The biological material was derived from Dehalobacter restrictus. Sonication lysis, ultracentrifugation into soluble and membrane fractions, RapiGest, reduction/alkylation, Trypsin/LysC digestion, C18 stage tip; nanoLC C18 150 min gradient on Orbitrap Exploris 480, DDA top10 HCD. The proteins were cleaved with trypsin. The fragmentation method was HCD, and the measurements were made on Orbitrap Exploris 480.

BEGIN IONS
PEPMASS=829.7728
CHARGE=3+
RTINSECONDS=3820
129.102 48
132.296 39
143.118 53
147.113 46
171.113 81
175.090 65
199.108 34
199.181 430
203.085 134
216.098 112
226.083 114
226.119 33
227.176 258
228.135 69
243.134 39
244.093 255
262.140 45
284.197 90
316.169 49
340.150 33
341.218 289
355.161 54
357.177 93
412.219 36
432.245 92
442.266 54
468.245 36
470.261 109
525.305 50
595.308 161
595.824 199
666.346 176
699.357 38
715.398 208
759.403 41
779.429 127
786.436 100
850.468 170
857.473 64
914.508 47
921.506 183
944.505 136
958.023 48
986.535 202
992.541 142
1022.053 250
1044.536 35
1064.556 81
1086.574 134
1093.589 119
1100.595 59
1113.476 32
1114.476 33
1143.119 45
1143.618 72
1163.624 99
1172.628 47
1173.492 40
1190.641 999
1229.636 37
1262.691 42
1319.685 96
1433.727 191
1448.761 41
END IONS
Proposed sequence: MALEAGSSYLVVGRPITLNENPR, good
Elemental formula: C108H179N31O34S | Monoisotopic mass: 2486.2951 Da | Mass error: +0.6 ppm | Share of listed intensity explained: 14% | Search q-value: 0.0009 | Species: Dehalobacter restrictus
Fragment matches: 175.090 = a2; 203.085 = b2; 316.169 = b3; 914.508 = y16++; 958.023 = y17++; 986.535 = y18++; 1022.053 = y19++; 1086.574 = y20++; 1143.119 = y21++; 1143.618 = y21++ M+1